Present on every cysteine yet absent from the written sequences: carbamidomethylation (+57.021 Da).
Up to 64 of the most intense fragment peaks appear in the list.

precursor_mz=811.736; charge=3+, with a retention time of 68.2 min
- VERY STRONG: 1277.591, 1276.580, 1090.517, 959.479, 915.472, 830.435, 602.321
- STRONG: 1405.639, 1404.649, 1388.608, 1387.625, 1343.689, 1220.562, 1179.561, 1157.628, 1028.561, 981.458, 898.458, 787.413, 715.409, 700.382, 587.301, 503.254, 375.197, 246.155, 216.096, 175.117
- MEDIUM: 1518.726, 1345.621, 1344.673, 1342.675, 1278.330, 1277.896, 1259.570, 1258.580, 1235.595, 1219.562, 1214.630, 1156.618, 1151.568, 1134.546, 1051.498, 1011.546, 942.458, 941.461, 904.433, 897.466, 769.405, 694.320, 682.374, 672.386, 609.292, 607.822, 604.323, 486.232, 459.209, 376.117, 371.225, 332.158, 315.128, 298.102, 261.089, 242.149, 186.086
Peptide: KLETDISQIQGEMEDIVQEAR as its M+1 isotope
Confidence: fairly high
Runners-up: nothing close
Mods: none | Elemental formula: C101H170N28O39S | Calculated mass: 2431.1901 Da | Explained intensity: 82% | Observed mass: 2432.186 Da (M+1 peak) | Residues whose order the peaks leave open: K1-E3, T4-D5
Marked peaks:
y1	175.117
internal QG	186.086
internal SQ	216.096
internal QI	242.149
y2	246.155
internal EM	261.089
internal QGE	315.128
b3	371.225
y3	375.197
internal MED	376.117
internal LETD	459.209
y4-NH3	486.232
y4	503.254
b5	587.301
y5	602.321
a6	672.386
b6-H2O	682.374
y12-NH3 2+	694.320
b6	700.382
y6	715.409
b7-H2O	769.405
b7	787.413
y7	830.435
b8-H2O	897.466
b8-NH3	898.458
b8	915.472
y8-H2O	941.461
y8-NH3	942.458
y8	959.479
b9-NH3	1011.546
b9	1028.561
y9	1090.517
b10	1156.618
b10 M+1	1157.628
y10	1219.562
y10 M+1	1220.562
y11-H2O	1258.580
y11-NH3	1259.570
y11	1276.580
y11 M+1	1277.591
b12	1342.675
b12 M+1	1343.689
y12-NH3	1387.625
y12	1404.649

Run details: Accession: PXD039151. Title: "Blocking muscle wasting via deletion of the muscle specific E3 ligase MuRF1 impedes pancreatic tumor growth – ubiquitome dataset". This sample is of Mus musculus origin. Sample details: material: tibialis anterior muscle (pooled); extract: diGly (K-ε-GG) ubiquitin remnant peptide enrichment. Digest: trypsin. The fragmentation method was HCD, and the measurements were made on Orbitrap Fusion Lumos.